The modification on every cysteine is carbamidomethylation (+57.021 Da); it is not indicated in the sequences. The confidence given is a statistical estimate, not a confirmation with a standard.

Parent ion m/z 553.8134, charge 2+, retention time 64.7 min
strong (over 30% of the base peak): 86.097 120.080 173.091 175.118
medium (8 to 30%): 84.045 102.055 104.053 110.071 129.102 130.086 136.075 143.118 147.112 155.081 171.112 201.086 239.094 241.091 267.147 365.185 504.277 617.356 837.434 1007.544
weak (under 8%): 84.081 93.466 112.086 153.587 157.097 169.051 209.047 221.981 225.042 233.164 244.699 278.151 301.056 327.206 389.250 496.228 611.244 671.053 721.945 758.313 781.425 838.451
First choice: VGLGYLTLDR
ID confidence: 0.99
Modified residues: none
Elemental formula: C50H83N13O15
Calculated mass: 1105.6132 Da
Precursor mass error: -0.8 ppm
Species: Nitrospira moscoviensis
Precursor neutral mass: 1105.612 Da
Order taken from the database: T7-D9
Assignments:
* 86.097 = immonium L/I
* 175.118 = y1
* 837.434 = y7
* 136.075 = immonium Y
* 129.102 = a2
* 504.277 = y4
* 1007.544 = y9
* 617.356 = y5
* 157.097 = b2
* 112.086 = immonium R-NH3
* 327.206 = b4

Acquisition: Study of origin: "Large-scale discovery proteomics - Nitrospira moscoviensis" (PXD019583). The origin of the sample is Nitrospira moscoviensis. Sample conditions: run type: fraction series; strain: M-1; genome: NZ_CP011801.1; material: cells; medium: NOB mineral salts medium with nitrite; setting: membrane bioreactor, steady state; extract: soluble protein fraction, high pH reversed-phase fractionated; fraction: high pH fraction 8. Cleaved with trypsin. Spectrometer: Q Exactive.